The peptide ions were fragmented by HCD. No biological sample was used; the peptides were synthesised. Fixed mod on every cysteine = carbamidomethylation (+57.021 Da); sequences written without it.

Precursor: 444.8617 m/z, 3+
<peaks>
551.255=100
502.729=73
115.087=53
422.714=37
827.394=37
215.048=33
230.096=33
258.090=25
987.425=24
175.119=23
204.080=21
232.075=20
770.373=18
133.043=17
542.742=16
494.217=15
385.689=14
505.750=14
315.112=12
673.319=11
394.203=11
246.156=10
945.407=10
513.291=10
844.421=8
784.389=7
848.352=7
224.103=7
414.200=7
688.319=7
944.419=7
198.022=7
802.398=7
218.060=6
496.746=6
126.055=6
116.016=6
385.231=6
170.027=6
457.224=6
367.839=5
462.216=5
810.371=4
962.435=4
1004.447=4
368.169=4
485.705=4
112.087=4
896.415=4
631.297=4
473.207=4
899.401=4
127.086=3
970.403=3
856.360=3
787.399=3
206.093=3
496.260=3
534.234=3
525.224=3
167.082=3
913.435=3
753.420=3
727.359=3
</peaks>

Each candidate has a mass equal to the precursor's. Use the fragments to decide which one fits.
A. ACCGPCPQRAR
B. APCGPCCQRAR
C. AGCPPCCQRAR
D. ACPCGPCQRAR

Option: D; peptide: ACPCGPCQRAR.

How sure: almost certain
What each peak is:
112.087 → Imm-R-NH3
133.043 → Imm-C(cam)
175.119 → y1
204.080 → a2
218.060 → internal CG
230.096 → internal CP-CO
232.075 → b2
246.156 → y2
258.090 → internal CP
315.112 → internal PCG
367.839 → y9^3
385.231 → y3-NH3
385.689 → y6-NH3^2
394.203 → y6^2
414.200 → y7-NH3^2
422.714 → y7^2
494.217 → y8-NH3^2
502.729 → y8^2
513.291 → y4-NH3
542.742 → y9-NH3^2
551.255 → y9^2
673.319 → y5-NH3
770.373 → y6-NH3
787.399 → y6
827.394 → y7-NH3
844.421 → y7
987.425 → y8-NH3
1004.447 → y8